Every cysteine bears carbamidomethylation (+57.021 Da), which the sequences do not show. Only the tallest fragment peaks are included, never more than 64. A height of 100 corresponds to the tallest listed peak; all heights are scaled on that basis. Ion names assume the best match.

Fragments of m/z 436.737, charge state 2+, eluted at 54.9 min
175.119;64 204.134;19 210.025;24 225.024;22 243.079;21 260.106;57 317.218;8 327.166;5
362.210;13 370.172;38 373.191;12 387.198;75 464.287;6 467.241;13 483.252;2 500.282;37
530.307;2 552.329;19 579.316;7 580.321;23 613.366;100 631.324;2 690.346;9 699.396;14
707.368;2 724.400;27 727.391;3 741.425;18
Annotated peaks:
ion	m/z
y1	175.119
y3	387.198
y4	500.282
y5	613.366
y6	741.425
b2	260.106
b3	373.191
y3-17	370.172
y4-17	483.252
y6-17	724.400
y6-18^2	362.210
b2-17	243.079
Best candidate: MQLIPDR (99%)
PTMs: none | Formula: C37H65N11O11S | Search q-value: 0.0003 | Species: Salmo salar | Precursor neutral mass: 871.459 Da
Probably co-isolated: YQDFLGK, charge 2, m/z 435.72; its peaks: y2 204.134, y3 317.218, y4 464.287, y5 579.316, y6 707.368

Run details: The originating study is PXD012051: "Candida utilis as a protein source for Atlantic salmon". organism=Salmo salar. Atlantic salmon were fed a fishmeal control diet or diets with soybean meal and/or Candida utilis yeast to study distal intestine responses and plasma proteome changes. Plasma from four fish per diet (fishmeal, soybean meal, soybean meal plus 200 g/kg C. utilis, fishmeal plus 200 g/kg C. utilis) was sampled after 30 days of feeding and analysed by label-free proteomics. Conditions of this sample: material: blood plasma. Digestion protease: trypsin. MS/MS acquired on Q Exactive.